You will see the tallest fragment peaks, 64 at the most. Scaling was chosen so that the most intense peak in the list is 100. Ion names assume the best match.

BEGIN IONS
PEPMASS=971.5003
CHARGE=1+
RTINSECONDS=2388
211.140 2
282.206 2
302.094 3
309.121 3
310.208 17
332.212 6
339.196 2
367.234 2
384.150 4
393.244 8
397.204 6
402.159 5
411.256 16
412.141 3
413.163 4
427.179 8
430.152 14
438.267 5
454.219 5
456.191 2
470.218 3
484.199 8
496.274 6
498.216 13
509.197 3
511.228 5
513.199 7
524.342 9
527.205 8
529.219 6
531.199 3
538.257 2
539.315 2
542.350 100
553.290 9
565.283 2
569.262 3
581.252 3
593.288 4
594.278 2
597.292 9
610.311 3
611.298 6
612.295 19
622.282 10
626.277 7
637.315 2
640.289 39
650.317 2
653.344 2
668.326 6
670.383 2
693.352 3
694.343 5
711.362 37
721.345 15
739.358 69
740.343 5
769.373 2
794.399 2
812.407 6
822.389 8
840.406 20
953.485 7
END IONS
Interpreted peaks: internal PL (211.140), b3 (302.094), internal PLV (310.208), y3 (332.212), internal GAPL (339.196), a5 (402.159), internal PLVT (411.256), b5-H2O (412.141), b5 (430.152), b6-H2O (509.197), y5-H2O (524.342), b6 (527.205), y5 (542.350), a7 (612.295), b7-H2O (622.282), b7 (640.289), a8 (711.362), b8-H2O (721.345), b8 (739.358), a9 (812.407), b9-H2O (822.389), b9 (840.406), prec-H2O (953.485)
Top hit: GEDGAPLVTL
Confidence: very strong
Modified residues: none | Elemental formula: C42H70N10O16 | Precursor mass error: -4.2 ppm | Matched intensity: 69% | Protein match: Leucine-rich repeat neuronal protein 4 (LRRN4, Q8WUT4)

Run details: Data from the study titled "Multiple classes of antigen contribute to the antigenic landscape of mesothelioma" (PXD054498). The sample derives from Homo sapiens. Recorded for this sample: material: pleural effusion cells; clinical group: epithelioid malignant pleural mesothelioma; extract: HLA class I peptides (W6/32 immunoprecipitation). These are peptides measured without any protease digest. For these measurements the instrument was Bruker Daltonics timsTOF series.